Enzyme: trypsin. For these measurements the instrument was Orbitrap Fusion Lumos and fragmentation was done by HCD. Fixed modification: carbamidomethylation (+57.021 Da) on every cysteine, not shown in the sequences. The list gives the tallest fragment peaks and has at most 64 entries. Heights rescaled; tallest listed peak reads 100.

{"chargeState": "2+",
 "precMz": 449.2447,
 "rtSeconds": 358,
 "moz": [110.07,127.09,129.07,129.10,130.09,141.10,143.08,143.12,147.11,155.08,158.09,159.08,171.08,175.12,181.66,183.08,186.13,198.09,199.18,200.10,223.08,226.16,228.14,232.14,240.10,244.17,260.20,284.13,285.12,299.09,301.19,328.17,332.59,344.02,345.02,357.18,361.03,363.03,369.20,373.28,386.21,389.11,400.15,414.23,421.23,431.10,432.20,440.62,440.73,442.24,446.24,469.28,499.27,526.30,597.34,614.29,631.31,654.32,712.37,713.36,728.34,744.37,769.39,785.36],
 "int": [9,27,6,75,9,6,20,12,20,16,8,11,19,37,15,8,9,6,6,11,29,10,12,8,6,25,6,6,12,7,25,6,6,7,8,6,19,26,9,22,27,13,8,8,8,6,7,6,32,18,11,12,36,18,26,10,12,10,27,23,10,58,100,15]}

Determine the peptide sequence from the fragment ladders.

Precursor: m/z 449.2447; charge: 2+; neutral mass: 896.475 Da.

Starting from water plus a proton (19.018), the y series reads from the C-terminus:
y1 147.11: +128.09 = K
y2 244.17: +97.06 = P
y3 301.19: +57.02 = G
y5 469.28: +168.09 = possibly A + P
y6 526.30: +57.02 = G
y7 597.34: +71.04 = A
y8 712.37: +115.03 = D
y9 769.39: +57.02 = G
MH+ minus the last y ion: 128.09 = K

The b series is read from the N-terminus and starts from a proton (1.007):
b2 186.13: +185.12 = possibly G + K
b(n) 654.32: +468.19 = an unresolved gap
Interval from the last b ion to the full peptide (MH+ less H2O): 225.15 = possibly K + P

So far the sequence reads KGDAG<168.09>GPK, with masses in place of the unread parts.

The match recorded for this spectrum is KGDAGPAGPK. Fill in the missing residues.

168.09 Da is PA, whose residues add up to 168.090.
Peptide mass: 896.472 Da (calculated).

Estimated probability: 0.99
Peak annotations: 129.10 [y1-H2O] | 130.09 [y1-NH3] | 147.11 [y1] | 186.13 [b2] | 226.16 [y2-H2O] | 244.17 [y2] | 284.13 [b3-NH3] | 301.19 [y3] | 440.73 [precursor-NH3 2+] | 469.28 [y5] | 526.30 [y6] | 597.34 [y7] | 654.32 [b8] | 712.37 [y8] | 769.39 [y9]